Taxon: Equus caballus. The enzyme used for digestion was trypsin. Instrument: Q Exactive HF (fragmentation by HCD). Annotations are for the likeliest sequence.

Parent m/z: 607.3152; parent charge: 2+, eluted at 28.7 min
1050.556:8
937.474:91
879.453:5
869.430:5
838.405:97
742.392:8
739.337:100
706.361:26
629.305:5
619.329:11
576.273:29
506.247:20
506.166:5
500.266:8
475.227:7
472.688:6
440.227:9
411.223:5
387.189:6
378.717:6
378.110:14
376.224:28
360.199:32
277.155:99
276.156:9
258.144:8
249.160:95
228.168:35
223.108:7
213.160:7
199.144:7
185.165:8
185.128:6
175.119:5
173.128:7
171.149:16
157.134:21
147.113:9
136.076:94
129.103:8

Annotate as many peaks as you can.
175.119 -> y1 +R, 360.199 -> y3 +QG, 475.227 -> y4 +D, 576.273 -> y5 +T, 739.337 -> y6 +Y, 838.405 -> y7 +V, 937.474 -> y8 +V, 1050.556 -> y9 +L, 277.155 -> b2 +YL, 376.224 -> b3 +V, 249.160 -> a2, 171.149 -> internal-VV-CO, 185.165 -> internal-LV-CO, 199.144 -> internal-VV, 213.160 -> internal-LV, 136.076 -> Y immonium

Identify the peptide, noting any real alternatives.
YLVVYTDQGR
Confidence: 0.99